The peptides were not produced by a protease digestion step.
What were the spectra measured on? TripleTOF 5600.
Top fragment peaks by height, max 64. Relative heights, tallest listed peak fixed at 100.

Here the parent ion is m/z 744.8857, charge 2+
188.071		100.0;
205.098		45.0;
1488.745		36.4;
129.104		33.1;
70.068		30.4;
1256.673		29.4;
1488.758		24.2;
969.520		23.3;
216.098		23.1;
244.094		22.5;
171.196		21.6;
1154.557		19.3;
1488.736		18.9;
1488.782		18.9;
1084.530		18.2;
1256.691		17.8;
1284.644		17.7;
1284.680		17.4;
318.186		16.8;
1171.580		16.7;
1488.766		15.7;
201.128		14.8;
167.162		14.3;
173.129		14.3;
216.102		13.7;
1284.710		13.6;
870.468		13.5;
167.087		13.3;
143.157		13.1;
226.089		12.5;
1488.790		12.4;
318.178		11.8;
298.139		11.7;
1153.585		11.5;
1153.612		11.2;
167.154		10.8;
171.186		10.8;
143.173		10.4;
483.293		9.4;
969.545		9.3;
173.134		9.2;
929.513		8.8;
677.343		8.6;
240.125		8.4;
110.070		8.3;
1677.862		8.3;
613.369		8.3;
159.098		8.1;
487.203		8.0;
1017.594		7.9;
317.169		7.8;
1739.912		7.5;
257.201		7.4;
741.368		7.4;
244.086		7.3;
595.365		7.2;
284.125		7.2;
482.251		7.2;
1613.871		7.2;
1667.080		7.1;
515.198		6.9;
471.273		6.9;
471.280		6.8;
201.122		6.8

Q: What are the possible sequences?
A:
- NEKKLQEVDSLW, probability 0.99

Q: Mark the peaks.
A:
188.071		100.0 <?>;
205.098		45.0 <y1>;
1488.745		36.4 <?>;
129.104		33.1 <?>;
70.068		30.4 <?>;
1256.673		29.4 <?>;
1488.758		24.2 <?>;
969.520		23.3 <?>;
216.098		23.1 <a2>;
244.094		22.5 <b2>;
171.196		21.6 <?>;
1154.557		19.3 <b10-NH3>;
1488.736		18.9 <?>;
1488.782		18.9 <?>;
1084.530		18.2 <?>;
1256.691		17.8 <a11>;
1284.644		17.7 <?>;
1284.680		17.4 <b11>;
318.186		16.8 <?>;
1171.580		16.7 <b10>;
1488.766		15.7 <p>;
201.128		14.8 <?>;
167.162		14.3 <?>;
173.129		14.3 <?>;
216.102		13.7 <?>;
1284.710		13.6 <?>;
870.468		13.5 <b7>;
167.087		13.3 <?>;
143.157		13.1 <?>;
226.089		12.5 <?>;
1488.790		12.4 <?>;
318.178		11.8 <y2>;
298.139		11.7 <?>;
1153.585		11.5 <b10-H2O>;
1153.612		11.2 <?>;
167.154		10.8 <?>;
171.186		10.8 <?>;
143.173		10.4 <?>;
483.293		9.4 <?>;
969.545		9.3 <b8>;
173.134		9.2 <?>;
929.513		8.8 <?>;
677.343		8.6 <?>;
240.125		8.4 <?>;
110.070		8.3 <?>;
1677.862		8.3 <?>;
613.369		8.3 <b5>;
159.098		8.1 <?>;
487.203		8.0 <?>;
1017.594		7.9 <?>;
317.169		7.8 <?>;
1739.912		7.5 <?>;
257.201		7.4 <?>;
741.368		7.4 <?>;
244.086		7.3 <?>;
595.365		7.2 <b5-H2O>;
284.125		7.2 <?>;
482.251		7.2 <?>;
1613.871		7.2 <?>;
1667.080		7.1 <?>;
515.198		6.9 <?>;
471.273		6.9 <?>;
471.280		6.8 <?>;
201.122		6.8 <?>

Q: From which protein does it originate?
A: Nucleolar protein 58 (NOP58, Q9Y2X3), residues 18 to 29.

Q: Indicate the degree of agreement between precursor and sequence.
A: Calculated m/z 744.8883 implies an error of -3.5 ppm.

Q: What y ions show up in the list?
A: y1 and y2.

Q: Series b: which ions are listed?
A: b2, b5, b7, b8, b10 and b11.